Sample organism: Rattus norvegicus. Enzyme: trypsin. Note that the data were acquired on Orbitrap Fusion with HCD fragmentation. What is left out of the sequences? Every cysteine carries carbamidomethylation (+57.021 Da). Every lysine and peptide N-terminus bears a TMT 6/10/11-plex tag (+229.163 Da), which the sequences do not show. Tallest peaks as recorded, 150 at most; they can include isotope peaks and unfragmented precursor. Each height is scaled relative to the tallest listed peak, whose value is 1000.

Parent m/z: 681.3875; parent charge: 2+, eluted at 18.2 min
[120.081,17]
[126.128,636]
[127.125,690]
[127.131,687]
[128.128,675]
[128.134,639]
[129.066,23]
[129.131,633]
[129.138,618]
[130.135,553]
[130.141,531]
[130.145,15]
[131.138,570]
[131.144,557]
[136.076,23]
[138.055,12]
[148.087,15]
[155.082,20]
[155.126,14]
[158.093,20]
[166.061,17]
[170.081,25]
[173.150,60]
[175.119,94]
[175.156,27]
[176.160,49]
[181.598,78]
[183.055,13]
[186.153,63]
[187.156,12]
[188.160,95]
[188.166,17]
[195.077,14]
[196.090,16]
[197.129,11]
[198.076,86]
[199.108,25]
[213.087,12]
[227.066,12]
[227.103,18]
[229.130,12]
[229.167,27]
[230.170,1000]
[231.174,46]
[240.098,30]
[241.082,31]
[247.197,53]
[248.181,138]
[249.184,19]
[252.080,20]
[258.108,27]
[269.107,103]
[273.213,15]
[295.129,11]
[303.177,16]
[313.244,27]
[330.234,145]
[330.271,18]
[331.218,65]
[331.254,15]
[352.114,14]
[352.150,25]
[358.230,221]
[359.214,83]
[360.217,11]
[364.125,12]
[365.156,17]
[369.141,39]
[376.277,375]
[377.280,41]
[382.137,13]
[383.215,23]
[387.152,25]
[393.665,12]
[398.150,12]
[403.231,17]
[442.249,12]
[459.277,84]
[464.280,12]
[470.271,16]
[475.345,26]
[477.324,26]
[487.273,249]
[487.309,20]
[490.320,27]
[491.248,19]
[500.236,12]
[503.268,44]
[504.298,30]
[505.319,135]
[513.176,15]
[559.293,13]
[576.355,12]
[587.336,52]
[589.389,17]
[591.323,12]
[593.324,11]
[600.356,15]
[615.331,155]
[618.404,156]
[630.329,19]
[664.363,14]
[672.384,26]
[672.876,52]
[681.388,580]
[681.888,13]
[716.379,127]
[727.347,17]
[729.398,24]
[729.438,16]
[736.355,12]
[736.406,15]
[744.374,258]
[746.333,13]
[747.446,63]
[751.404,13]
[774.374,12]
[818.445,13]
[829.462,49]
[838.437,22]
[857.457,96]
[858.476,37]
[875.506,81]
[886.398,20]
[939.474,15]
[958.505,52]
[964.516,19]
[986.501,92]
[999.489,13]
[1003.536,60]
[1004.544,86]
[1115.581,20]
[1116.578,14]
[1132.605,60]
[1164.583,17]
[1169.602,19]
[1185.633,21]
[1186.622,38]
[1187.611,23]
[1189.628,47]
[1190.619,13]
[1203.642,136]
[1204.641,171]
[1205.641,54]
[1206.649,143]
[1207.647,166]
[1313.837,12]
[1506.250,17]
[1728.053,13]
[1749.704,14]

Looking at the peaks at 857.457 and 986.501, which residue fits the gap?
The interval measures 129.044 and matches glutamate (E), residue mass 129.043.

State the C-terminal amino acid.
K, lysine.

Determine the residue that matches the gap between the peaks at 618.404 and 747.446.
The distance between the peaks is 129.042, which fits the residue mass of glutamate (E), 129.043.

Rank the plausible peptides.
#1 QEQELEK: confident

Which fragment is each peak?
126.128 -> tag reporter, 127.125 -> tag reporter, 127.131 -> tag reporter, 128.128 -> tag reporter, 128.134 -> tag reporter, 129.131 -> tag reporter, 129.138 -> tag reporter, 130.135 -> tag reporter, 130.141 -> tag reporter, 130.145 -> tag reporter, 131.138 -> tag reporter, 131.144 -> tag reporter, 230.170 -> intact tag, 231.174 -> intact tag M+1, 330.234 -> a1, 358.230 -> b1, 369.141 -> int EQE-H2O, 376.277 -> y1, 377.280 -> y1 M+1, 387.152 -> int EQE, 459.277 -> a2, 487.273 -> b2, 487.309 -> y2-H2O, 500.236 -> int EQEL, 505.319 -> y2, 587.336 -> a3, 615.331 -> b3, 618.404 -> y3, 672.384 -> p-H2O^2+, 672.876 -> p-NH3^2+, 681.388 -> p^2+, 681.888 -> p^2+ M+1, 716.379 -> a4, 727.347 -> b4-NH3, 729.438 -> y4-H2O, 744.374 -> b4, 747.446 -> y4, 829.462 -> a5, 857.457 -> b5, 858.476 -> y5-NH3, 875.506 -> y5, 958.505 -> a6, 986.501 -> b6, 1004.544 -> y6

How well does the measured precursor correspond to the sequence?
The calculated value is m/z 681.3875, and the resulting error is 0.0 ppm.

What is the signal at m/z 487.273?
m/z 487.273 is assigned as b2, that is, the first 2 residues (QE), charge 1+.

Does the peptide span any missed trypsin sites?
The peptide contains none.

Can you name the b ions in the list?
b1, b2, b3, b4, b5 and b6.